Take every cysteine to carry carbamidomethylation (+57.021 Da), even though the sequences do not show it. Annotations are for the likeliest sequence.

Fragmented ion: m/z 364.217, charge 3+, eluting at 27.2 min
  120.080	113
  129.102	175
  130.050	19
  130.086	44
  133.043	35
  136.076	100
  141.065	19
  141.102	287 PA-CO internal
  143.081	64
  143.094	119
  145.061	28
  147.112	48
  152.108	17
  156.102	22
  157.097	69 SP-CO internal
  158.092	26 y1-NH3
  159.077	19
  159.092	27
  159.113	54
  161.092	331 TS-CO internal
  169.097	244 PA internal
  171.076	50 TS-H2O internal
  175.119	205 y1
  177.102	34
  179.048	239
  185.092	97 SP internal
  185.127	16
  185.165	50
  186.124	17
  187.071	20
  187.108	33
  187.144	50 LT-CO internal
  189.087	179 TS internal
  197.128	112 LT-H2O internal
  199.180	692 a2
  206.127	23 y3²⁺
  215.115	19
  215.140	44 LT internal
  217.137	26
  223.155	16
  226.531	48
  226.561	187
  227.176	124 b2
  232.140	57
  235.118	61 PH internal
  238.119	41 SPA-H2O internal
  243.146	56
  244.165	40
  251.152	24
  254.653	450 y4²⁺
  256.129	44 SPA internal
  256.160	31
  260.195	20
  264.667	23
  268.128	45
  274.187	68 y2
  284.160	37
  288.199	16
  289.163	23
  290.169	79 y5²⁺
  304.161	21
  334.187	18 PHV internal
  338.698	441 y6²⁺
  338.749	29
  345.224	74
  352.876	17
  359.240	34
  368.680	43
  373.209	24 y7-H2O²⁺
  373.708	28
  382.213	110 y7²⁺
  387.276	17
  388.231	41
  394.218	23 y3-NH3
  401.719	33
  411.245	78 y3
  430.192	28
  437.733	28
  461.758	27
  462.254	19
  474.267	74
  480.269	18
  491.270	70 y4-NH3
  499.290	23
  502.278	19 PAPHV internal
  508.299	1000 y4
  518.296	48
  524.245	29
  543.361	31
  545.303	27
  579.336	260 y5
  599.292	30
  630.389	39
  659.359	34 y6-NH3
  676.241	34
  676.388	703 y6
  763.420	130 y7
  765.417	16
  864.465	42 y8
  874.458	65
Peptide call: LLTSPAPHVR
How sure: secure
Bond coverage: 8 of 9 | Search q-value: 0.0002 | From protein: Ion-translocating oxidoreductase complex subunit D (rnfD, A0ABX5QTH9) | Protein positions: 6-15 | Taxon: Fervidobacterium changbaicum | Precursor neutral mass: 1089.629 Da | Stretches of unproven order: none

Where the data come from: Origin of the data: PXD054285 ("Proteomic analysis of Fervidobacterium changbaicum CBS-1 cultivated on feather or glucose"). The material is from Fervidobacterium changbaicum. Sample details: strain: CBS-1; genome: CP026721. Proteolysis: trypsin. Spectra were acquired on Orbitrap Exploris 480.